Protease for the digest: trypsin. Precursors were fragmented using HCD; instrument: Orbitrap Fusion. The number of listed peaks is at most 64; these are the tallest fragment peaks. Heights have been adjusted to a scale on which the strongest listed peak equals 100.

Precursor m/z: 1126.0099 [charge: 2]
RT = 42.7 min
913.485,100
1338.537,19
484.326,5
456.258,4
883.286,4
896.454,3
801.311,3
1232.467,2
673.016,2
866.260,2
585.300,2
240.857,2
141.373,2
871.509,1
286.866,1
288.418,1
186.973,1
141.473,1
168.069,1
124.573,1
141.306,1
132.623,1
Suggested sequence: unknown